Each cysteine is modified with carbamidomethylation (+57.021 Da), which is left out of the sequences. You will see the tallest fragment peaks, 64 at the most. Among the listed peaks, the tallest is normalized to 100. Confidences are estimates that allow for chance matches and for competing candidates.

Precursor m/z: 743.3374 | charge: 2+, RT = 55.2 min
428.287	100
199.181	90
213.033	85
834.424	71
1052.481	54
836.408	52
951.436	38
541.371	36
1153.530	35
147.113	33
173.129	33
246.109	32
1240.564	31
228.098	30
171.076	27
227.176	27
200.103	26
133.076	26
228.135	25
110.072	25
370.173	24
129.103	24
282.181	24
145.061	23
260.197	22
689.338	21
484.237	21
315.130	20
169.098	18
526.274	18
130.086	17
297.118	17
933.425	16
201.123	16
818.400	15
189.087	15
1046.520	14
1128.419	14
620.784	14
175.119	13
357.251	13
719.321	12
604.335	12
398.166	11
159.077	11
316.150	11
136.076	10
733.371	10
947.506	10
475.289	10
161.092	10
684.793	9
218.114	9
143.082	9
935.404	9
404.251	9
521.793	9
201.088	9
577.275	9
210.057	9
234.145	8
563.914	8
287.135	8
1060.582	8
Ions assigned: y3 +HDV (370.173), y4 +R (526.274), y5 +Y (689.338), y6 +F (836.408), y7 +D (951.436), y8 +T (1052.481), y9 +T (1153.530), y9^2 (577.275), y10 +S (1240.564), y10^2 (620.784), b2 +SG (145.061), b3 +T (246.109), b12^2 (684.793), y6-H2O (818.400), y7-H2O (933.425), b3-H2O (228.098), b4-H2O (315.130), a3 (218.114), imm. H (110.072), imm. Y (136.076)
Matches:
1. SGTSTTDFYRHDV: 0.99
Molecular formula: C63H92N18O24
Mass error: +4.7 ppm
Bonds covered: 10 of 12
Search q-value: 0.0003
Protein's organism: Caenorhabditis elegans

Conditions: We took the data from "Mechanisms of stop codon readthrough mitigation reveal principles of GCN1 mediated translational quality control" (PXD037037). The study covers Caenorhabditis elegans and Homo sapiens. Peptides were produced with trypsin as the protease. The instrument was Q Exactive HF, and the fragmentation method was HCD.